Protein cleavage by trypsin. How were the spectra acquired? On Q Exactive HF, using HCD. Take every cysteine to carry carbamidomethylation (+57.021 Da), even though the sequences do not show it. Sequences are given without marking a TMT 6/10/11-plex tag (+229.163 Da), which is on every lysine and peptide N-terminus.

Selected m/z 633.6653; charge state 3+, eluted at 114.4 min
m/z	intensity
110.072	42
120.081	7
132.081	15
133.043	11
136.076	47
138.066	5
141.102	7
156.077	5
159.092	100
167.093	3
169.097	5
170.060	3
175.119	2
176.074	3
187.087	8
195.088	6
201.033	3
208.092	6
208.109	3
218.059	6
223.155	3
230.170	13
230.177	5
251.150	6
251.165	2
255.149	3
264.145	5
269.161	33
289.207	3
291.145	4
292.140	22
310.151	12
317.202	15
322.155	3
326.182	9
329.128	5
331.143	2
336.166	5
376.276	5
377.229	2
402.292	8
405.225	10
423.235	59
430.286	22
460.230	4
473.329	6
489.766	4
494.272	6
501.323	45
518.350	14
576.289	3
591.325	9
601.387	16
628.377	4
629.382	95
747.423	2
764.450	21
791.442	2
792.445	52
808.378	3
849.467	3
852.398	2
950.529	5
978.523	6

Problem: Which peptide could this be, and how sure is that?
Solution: SIAQYWLGCPAPGHL
Confidence: 0.99

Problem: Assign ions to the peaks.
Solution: 269.161 y2, 326.182 y3, 423.235 y4, 494.272 y5, 591.325 y6, 808.378 y8, 317.202 b1, 430.286 b2, 501.323 b3, 629.382 b4, 792.445 b5, 978.523 b6, 251.150 y2-18, 405.225 y4-18, 289.207 a1, 402.292 a2, 473.329 a3, 601.387 a4, 764.450 a5, 950.529 a6, 141.102 internal-PA-28, 167.093 internal-GH-28, 169.097 internal-PA, 195.088 internal-GH, 218.059 internal-GC, 292.140 internal-PGH, 329.128 internal-CPA, 331.143 internal-LGC, 460.230 internal-PAPGH, 110.072 H immonium, 133.043 C(cam) immonium, 136.076 Y immonium, 159.092 W immonium, 230.170 cleaved tag